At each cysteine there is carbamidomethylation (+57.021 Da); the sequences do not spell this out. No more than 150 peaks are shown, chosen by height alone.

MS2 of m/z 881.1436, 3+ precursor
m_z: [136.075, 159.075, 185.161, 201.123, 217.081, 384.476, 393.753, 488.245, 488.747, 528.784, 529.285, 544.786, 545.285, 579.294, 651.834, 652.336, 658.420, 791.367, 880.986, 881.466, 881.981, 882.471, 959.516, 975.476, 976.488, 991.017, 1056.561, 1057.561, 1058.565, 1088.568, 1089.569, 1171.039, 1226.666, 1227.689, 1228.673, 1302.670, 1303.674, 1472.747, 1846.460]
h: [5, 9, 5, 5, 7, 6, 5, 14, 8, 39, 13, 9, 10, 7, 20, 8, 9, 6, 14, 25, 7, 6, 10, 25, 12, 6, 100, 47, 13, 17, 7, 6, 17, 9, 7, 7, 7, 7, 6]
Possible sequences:
1) LQEHAPDIAIVDLGLPGEDGLSLIR	probable
PTMs: none; Chemical formula: C117H193N31O38; Calculated mass: 2640.4123 Da; Precursor mass error: -1.3 ppm; Share of listed intensity explained: 74%; Backbone bonds with an ion: 9 of 24; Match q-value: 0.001; Peptide ends: one end was not made by the enzyme; Order not fixed by the main ion series: L1-D7, I8-A9, V11-D12, G17-D19, G20-R25
Peak identities: 658.420 y6, 959.516 y9, 1056.561 y10, 528.784 y10^2, 1226.666 y12, 791.367 b7, 975.476 b9, 488.245 b9^2, 1088.568 b10, 544.786 b10^2, 1302.670 b12, 651.834 b12^2, 1472.747 b14, 201.123 int. LS, 488.747 b9^2 M+1, 529.285 y10^2 M+1, 545.285 b10^2 M+1, 652.336 b12^2 M+1, 1057.561 y10 M+1, 1058.565 y10 M+2, 1089.569 b10 M+1, 1303.674 b12 M+1

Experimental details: Peptides were generated by digestion with trypsin. The mass spectrometer used was Orbitrap Exploris 480, with HCD as the fragmentation method.